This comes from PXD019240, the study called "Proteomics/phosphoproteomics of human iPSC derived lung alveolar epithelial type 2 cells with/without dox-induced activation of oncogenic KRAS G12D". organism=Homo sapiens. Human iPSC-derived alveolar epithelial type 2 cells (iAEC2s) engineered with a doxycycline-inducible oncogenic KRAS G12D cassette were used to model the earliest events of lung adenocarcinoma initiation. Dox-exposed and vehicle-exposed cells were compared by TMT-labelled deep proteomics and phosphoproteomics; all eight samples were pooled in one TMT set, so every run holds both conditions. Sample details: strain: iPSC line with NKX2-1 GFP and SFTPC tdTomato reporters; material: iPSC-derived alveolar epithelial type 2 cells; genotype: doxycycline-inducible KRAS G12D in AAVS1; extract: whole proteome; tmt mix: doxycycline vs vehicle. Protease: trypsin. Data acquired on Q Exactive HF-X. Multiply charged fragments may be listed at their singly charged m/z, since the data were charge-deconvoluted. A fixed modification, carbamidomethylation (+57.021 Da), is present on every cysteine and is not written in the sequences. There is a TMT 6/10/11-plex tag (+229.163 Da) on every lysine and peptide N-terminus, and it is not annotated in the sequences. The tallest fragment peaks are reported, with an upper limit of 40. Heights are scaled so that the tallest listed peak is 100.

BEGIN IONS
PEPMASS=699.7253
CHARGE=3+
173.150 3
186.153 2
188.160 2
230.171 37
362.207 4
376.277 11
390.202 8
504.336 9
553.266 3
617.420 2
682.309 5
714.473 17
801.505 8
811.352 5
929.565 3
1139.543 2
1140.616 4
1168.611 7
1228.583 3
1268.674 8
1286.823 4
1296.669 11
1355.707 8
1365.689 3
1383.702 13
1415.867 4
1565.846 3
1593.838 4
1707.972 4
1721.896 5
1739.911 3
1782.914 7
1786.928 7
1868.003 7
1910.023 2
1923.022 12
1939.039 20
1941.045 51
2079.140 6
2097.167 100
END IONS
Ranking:
* CYEEKQSPLQK	0.99
Monoisotopic mass: 2096.1545 Da; Precursor error: -0.2 ppm; Protein match: COMM domain-containing protein 4 (COMMD4, Q9H0A8); Residues: 109-119; Protein's organism: Homo sapiens; Observed mass: 2096.154 Da; Order not shown by the fragments: none
Fragment ions:
376.277	y1
504.336	y2
617.420	y3
714.473	y4
801.505	y5
929.565	y6
1286.823	y7
1415.867	y8
1707.972	y10
390.202	b1
553.266	b2
682.309	b3
811.352	b4
1168.611	b5
1296.669	b6
1383.702	b7
1593.838	b9
1721.896	b10
1365.689	b7-H2O
362.207	a1
1140.616	a5
1268.674	a6
1355.707	a7
1565.846	a9
2097.167	parent
230.171	tag ion